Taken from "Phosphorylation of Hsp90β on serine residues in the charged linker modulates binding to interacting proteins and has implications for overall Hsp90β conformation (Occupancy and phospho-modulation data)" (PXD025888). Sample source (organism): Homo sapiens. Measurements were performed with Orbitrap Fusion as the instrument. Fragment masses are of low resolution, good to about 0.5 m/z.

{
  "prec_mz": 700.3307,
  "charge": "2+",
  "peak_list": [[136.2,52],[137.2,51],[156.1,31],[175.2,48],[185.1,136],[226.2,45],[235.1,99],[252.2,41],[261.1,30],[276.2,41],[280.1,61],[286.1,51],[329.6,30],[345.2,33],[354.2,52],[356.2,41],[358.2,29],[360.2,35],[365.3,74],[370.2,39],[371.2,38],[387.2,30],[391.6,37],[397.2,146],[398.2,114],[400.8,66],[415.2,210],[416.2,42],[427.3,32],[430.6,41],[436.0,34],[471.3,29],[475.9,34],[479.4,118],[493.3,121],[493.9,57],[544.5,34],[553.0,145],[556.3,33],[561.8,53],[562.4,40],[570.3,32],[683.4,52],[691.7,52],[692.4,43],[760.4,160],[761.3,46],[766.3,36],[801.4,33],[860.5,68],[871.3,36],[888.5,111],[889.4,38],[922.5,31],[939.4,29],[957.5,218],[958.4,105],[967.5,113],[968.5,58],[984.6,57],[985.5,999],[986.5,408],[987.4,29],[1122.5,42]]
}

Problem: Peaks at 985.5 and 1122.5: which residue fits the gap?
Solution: A difference of 137.0 is observed; it matches histidine (H), residue mass 137.1.

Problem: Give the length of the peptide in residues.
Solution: The peptide is 11 residues long.

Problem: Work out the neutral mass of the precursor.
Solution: Mass (neutral) 1398.647 Da, computed as (m/z − 1.00728) × 2.

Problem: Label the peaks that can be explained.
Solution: 985.5 = y8; 986.5 = y8 M+1; 415.2 = b3; 760.4 = y6; 397.2 = b3-18; 553.0 = y9-18^2; 185.1 = y1; 493.3 = y8^2; 967.5 = y8-18; 888.5 = y7; 561.8 = y9^2; 761.3 = y6 M+1; 416.2 = b3 M+1; 1122.5 = y9; 889.4 = y7 M+1; 871.3 = y7-17; 556.3 = y4; 387.2 = a3; 261.1 = b2-17

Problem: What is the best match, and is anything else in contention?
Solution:
#1 YNHPQGFFSHR(+10.01) (near certain, 99%)

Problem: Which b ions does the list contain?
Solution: b3.